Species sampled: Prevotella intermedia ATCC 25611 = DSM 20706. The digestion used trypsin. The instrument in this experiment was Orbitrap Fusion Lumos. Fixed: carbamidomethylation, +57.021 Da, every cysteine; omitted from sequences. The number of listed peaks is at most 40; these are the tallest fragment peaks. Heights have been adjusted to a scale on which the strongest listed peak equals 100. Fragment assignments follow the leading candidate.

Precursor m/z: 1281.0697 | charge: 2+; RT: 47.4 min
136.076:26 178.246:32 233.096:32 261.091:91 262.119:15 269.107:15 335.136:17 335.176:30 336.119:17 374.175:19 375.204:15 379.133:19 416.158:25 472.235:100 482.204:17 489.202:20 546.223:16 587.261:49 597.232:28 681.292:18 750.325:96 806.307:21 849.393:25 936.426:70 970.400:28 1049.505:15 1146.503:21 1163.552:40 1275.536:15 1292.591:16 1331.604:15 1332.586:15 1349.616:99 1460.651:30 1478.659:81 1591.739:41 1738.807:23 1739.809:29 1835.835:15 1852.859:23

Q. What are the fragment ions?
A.
ion	m/z
y3	335.176
y4	472.235
y5	587.261
y6	750.325
y7	849.393
y8	936.426
y9	1049.505
y10	1163.552
y11	1292.591
y12	1349.616
y13	1478.659
y14	1591.739
y15	1738.807
y16	1852.859
b2	261.091
b3	374.175
b4	489.202
b5	546.223
b8	970.400
y12-18	1331.604
y12-17	1332.586
y13-18	1460.651
y16-17	1835.835
b7-17	806.307
a2	233.096
internal NF	262.119
internal HM	269.107
internal GYN	335.136
internal DGY	336.119
internal NFI	375.204
internal YDH	416.158
internal GYNF	482.204
imm Y	136.076
y15 13C	1739.809

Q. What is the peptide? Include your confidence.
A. MELDGYNFIEGENLSVYDHMGK (confident)

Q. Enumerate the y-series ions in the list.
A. y3, y4, y5, y6, y7, y8, y9, y10, y11, y12, y13, y14, y15 and y16.